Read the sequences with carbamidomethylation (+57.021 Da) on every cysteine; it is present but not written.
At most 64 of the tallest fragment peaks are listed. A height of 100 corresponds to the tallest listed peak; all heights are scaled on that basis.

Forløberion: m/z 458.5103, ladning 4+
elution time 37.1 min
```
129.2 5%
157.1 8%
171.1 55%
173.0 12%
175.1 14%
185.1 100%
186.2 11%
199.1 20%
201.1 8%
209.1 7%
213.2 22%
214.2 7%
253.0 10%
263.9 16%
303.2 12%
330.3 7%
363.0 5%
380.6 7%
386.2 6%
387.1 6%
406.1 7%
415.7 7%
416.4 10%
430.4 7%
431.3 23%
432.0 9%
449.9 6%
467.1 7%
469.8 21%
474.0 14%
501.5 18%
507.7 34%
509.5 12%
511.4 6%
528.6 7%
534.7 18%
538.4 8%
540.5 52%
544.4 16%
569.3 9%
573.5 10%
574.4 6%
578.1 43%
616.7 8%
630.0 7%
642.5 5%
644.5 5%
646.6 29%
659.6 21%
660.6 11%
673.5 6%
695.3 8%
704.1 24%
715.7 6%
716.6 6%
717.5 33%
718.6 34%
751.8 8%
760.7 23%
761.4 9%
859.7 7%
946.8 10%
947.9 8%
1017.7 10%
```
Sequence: LVVLDHHASSIDQLKR
Posterior probability: 0.99
Modified residues: none; Precursor mass error: +0.5 ppm; Explained intensity: 52%; Cleavages seen: 13 of 15; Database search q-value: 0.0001; Order taken from the database: S9-I11
Labelled peaks: 175.1 -> y1; 185.1 -> a2; 213.2 -> b2; 303.2 -> y2; 416.4 -> y3; 431.3 -> y11^3; 469.8 -> y12^3; 474.0 -> y8^2; 507.7 -> y13^3; 509.5 -> y9^2; 540.5 -> y14^3 or b5; 544.4 -> y4; 573.5 -> y15^3; 578.1 -> y10^2; 644.5 -> b12^2; 646.6 -> y11^2; 659.6 -> y5; 660.6 -> y5 isotope; 704.1 -> y12^2; 760.7 -> y13^2; 1017.7 -> y9

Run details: The sample derives from Methylorubrum extorquens PA1. The sample: strain: PA1; material: bacterial cells. Protease for the digest: trypsin. Acquisition: HCD on Orbitrap Fusion. Fragments were measured at unit resolution, so match them within 0.5 m/z.